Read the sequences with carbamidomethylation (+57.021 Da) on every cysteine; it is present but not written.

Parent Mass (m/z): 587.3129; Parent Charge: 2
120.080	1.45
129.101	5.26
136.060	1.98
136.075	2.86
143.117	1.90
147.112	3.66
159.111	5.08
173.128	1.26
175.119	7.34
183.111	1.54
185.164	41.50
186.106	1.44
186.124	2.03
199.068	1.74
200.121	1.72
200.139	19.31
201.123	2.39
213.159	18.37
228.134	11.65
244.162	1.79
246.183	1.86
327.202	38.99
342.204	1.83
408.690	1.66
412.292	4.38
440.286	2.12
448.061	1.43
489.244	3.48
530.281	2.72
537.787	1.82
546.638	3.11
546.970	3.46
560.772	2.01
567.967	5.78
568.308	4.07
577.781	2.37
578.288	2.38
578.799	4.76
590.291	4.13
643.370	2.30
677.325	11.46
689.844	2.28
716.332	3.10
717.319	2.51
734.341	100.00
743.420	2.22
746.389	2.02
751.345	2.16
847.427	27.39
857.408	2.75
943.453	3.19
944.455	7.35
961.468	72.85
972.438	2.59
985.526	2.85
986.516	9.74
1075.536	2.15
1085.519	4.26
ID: VINIGSTNAER [very strong, 99%]
Modified residues: none
Share of listed intensity explained: 77%
Bonds covered: 7 of 10
Measured neutral mass: 1172.611 Da
Peaks accounted for: y7 (734.341), y9 (961.468), a2 (185.164), b3 (327.202), y8 (847.427), internal IN-CO (200.139), b2 (213.159), internal IN (228.134), y6 (677.325), y1 (175.119), p-NH3(2+) (578.799), a4 (412.292), y5 (590.291), y4 (489.244), y9-H2O (943.453), y7-H2O (716.332), y7-NH3 (717.319), b4 (440.286)

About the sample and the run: Digestion was done with trypsin. The fragmentation method was HCD, and the measurements were made on LTQ Orbitrap Elite.